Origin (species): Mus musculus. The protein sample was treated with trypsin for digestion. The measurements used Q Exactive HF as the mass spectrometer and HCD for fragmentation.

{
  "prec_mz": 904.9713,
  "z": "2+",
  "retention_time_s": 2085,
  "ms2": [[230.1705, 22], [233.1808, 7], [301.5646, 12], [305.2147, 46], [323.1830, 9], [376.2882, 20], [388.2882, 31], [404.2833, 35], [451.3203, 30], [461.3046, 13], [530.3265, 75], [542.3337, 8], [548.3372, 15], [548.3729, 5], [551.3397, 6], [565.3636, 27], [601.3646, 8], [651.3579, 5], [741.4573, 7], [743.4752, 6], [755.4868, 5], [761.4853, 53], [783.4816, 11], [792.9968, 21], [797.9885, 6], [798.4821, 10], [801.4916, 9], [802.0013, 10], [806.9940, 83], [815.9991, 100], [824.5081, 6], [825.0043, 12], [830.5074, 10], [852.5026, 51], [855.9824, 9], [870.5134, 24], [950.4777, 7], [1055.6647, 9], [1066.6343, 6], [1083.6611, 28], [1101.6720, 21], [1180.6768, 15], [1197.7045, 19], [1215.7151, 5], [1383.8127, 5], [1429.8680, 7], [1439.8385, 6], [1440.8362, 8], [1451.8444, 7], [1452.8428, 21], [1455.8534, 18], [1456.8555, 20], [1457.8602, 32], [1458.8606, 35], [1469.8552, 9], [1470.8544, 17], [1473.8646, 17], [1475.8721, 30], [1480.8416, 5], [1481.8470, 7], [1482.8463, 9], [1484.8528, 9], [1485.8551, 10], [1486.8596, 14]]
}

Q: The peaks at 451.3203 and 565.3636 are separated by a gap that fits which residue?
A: The gap equals 114.0433 and corresponds to asparagine (N), which has a residue mass of 114.0429.

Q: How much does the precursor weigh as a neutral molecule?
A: 1807.928 Da = 2 × (m/z − 1.00728).

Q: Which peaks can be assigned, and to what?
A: 451.3203 is y1 +K[+304.2071]; 565.3636 is y2 +N; 761.4853 is y4 +PV; 404.2833 is b1 +[+304.2071]-V; 461.3046 is b2 +G; 548.3372 is y2-NH3; 743.4752 is y4-H2O; 830.5074 is y5-H3PO4; 1083.6611 is y7-H3PO4; 542.3337 is y7-H3PO4++; 530.3265 is b3-H3PO4; 783.4816 is b5-H3PO4; 950.4777 is b6-H3PO4; 376.2882 is a1; 855.9824 is p-H3PO4++; 305.2147 is intact tag

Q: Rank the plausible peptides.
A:
* [+304.2071]-VGS[+79.9663]PRS[+79.9663]PVNK[+304.2071] - 0.99

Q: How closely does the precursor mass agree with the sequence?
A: Compared with the calculated m/z (904.9695), the error amounts to +2.0 ppm.

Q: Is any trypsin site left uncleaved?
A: Missed after R5; count 1.

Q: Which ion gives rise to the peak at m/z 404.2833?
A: m/z 404.2833 is due to b1, that is, the first residue (V), charge 1+.

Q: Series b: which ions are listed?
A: b1 and b2.